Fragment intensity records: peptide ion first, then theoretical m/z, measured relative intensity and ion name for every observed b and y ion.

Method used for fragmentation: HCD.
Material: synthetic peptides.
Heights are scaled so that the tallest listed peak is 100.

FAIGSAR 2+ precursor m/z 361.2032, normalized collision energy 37
175.119 56 y1
219.113 22 b2
246.156 7 y2
252.150 1 y5++
333.188 10 y3
390.210 100 y4
503.294 65 y5
574.331 31 y6

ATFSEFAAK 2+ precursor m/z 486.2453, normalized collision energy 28
147.113 4 y1
173.092 34 b2
218.150 5 y2
289.187 6 y3
320.160 1 b3
400.203 21 y7++
407.193 1 b4
436.255 10 y4
450.727 4 y8++
565.298 16 y5
652.330 70 y6
799.398 100 y7
825.378 1 b8
900.446 6 y8

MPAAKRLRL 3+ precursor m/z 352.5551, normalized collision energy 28
132.102 1 y1
288.203 1 y2
343.245 1 y5++
378.764 3 y6++
401.287 1 y3
414.282 23 y7++
462.809 100 y8++
756.520 1 y6
827.557 1 y7

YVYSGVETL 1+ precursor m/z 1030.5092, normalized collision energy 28
132.102 12 y1
233.150 26 y2
263.139 100 b2
362.192 20 y3
426.202 44 b3
513.234 26 b4
570.256 90 b5
605.314 28 y6
669.324 72 b6
768.377 40 y7
798.367 36 b7
867.446 1 y8
899.415 19 b8

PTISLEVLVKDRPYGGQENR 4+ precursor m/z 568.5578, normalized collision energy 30
175.119 9 y1
199.108 40 b2
289.162 15 y2
312.192 6 b3
399.224 7 b4
440.553 7 y11+++
473.576 10 y12+++
511.271 16 y13+++
512.308 6 b5
538.765 17 y9++
544.294 26 y14+++
587.308 11 y15+++
596.279 31 y10++
625.002 28 y16+++
641.350 24 b6
654.013 100 y17+++
660.326 91 y11++
661.690 4 b18+++
691.708 92 y18+++
709.860 99 y12++
725.390 80 y19+++
740.419 19 b7
766.402 68 y13++
815.937 39 y14++
853.503 4 b8
880.458 32 y15++
920.422 6 y8
937.000 7 y16++
980.516 46 y17++

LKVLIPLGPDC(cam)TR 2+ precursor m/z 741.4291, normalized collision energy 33
175.119 1 y1
242.186 13 b2
341.255 13 b3
353.153 1 y6++
436.197 7 y3
454.339 19 b4
458.221 3 y8++
514.763 1 y9++
567.423 11 b5
648.277 2 y5
664.476 1 b6
684.887 1 y12++
705.298 5 y6
777.560 1 b7
818.383 3 y7
915.435 100 y8
1028.519 13 y9
1141.603 13 y10
1240.672 10 y11

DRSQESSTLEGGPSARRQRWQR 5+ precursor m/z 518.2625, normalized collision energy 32
175.119 4 y1
244.117 1 b4++
272.135 5 b2
303.178 1 y2
308.638 6 b5++
323.183 1 y4++
352.154 5 b6++
359.167 4 b3
387.212 1 y5++
395.670 1 b7++
446.194 1 b8++
447.585 1 y10+++
465.262 1 y6++
466.592 3 y11+++
485.599 58 y12+++
487.226 24 b4
489.257 1 y3
528.614 100 y13+++
566.308 66 y14+++
599.991 34 y15+++
616.269 20 b5
629.002 29 y16+++
658.012 13 y17+++
699.385 1 y11++
701.026 2 y18+++
703.301 7 b6
727.895 1 y12++
790.333 5 b7
891.380 4 b8
1004.464 1 b9

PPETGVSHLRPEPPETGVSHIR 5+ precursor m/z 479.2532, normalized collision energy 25
175.119 11 y1
213.135 12 y3++
256.651 51 y4++
257.149 11 y7+++
288.203 23 y2
306.185 10 y5++
334.696 19 y6++
364.865 11 y10+++
385.219 21 y7++
425.262 37 y3
434.226 61 b12+++
459.738 17 b9++
466.577 54 b13+++
482.225 29 b5
498.267 43 y9++
512.294 100 y4
529.958 25 y14+++
541.942 41 b15+++
546.793 34 y10++
575.645 43 y15+++
581.293 31 b6
594.632 23 b17+++
604.655 29 y16+++
650.836 53 b12++
668.384 18 y6
690.368 44 y19+++
699.362 19 b13++
733.382 17 y20+++
769.432 22 y7
812.410 11 b15++
891.444 25 b17++

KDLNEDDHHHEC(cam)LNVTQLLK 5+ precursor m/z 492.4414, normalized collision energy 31
147.113 57 y1
244.129 4 b2
260.197 53 y2
301.697 8 y5++
357.213 4 b3
373.281 47 y3
457.529 9 b11+++
501.340 76 y4
510.872 75 b12+++
548.567 13 b13+++
586.581 100 b14+++
602.387 55 y5
619.604 7 b15+++
621.268 14 b10++
685.790 26 b11++
701.456 4 y6
715.326 16 b6
765.805 45 b12++
822.347 26 b13++
830.353 19 b7
879.368 71 b14++
928.903 3 b15++
967.412 4 b8
1104.470 4 b9

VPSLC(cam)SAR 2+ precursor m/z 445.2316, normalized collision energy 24
175.119 1 y1
197.128 5 b2
246.156 1 y2
247.113 1 y4++
284.160 1 b3
303.655 1 y5++
333.188 1 y3
347.171 1 y6++
395.697 100 y7++
397.245 1 b4
493.219 7 y4
557.275 1 b5
606.303 5 y5
693.335 20 y6
715.344 1 b7
790.388 10 y7

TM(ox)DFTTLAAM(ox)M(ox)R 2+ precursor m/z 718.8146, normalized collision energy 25
249.090 59 b2
322.154 5 y2
364.117 56 b3
469.190 28 y3
511.186 40 b4
540.227 75 y4
611.264 100 y5
612.233 33 b5
713.281 8 b6
724.348 51 y6
825.396 72 y7
897.402 11 b8
926.443 91 y8
1073.512 31 y9
1188.539 66 y10

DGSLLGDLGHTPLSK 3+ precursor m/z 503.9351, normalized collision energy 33
147.113 44 y1
173.056 30 b2
234.145 57 y2
260.088 40 b3
341.698 12 y6++
347.229 12 y3
370.208 11 y7++
373.172 10 b4
426.751 30 y8++
444.282 33 y4
484.264 11 y9++
486.256 9 b5
512.775 98 y10++
545.329 17 y5
569.317 100 y11++
625.859 26 y12++
669.375 14 y13++
682.388 7 y6
739.410 21 y7
852.494 7 y8
1024.542 17 y10

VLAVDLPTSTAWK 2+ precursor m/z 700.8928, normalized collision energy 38
147.113 5 y1
213.160 100 b2
284.197 44 b3
333.192 19 y2
383.265 1 b4
395.708 3 y7++
404.229 12 y3
498.292 3 b5
505.277 10 y4
592.309 11 y5
693.357 5 y6
790.409 51 y7
903.493 12 y8
1018.520 13 y9
1117.589 6 y10
1188.626 8 y11
1301.710 1 y12